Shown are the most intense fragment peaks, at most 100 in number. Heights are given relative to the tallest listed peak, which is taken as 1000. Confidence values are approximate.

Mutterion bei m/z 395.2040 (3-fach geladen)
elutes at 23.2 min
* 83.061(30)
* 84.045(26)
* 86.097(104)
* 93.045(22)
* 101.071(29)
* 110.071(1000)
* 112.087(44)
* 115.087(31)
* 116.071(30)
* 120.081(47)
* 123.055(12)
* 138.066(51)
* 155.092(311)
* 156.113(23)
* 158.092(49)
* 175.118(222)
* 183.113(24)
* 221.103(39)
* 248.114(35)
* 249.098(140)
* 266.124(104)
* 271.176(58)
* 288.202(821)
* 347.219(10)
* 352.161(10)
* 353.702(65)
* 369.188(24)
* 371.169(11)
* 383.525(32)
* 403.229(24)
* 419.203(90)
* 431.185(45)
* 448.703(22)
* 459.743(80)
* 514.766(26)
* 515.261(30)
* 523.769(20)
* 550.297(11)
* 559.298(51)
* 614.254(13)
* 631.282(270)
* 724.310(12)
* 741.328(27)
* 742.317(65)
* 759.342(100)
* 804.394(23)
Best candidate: HQPDRFDIR (0.99)
Mods: none
Theoretical neutral mass: 1182.5894 Da
Precursor mass error: +0.6 ppm
Taxon: Saccharomyces cerevisiae
Measured neutral mass: 1182.590 Da
Identified fragments:
imm. H 110.071
y2 288.202
internal PDRFD 631.282
y1 175.118
b2-NH3 249.098
imm. L/I 86.097
b2 266.124
internal DRF 419.203
y7^2 459.743
y5^2 353.702
y2-NH3 271.176
y1-NH3 158.092
imm. F 120.081
imm. R-NH3 112.087
b2-H2O 248.114
y8-NH3^2 515.261
imm. Q 101.071
imm. Q-NH3 84.045
y8-H2O^2 514.766
internal PDR 369.188
y3 403.229
y6-NH3 804.394
b7^2 448.703
y8^2 523.769
y4 550.297

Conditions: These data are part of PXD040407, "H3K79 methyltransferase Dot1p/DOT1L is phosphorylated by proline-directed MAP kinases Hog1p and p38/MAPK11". Organism of origin: Saccharomyces cerevisiae. Recorded for this sample: material: purified Dot1p protein (gel band). For digestion, trypsin was used. Measurements were performed with Q Exactive HF as the instrument.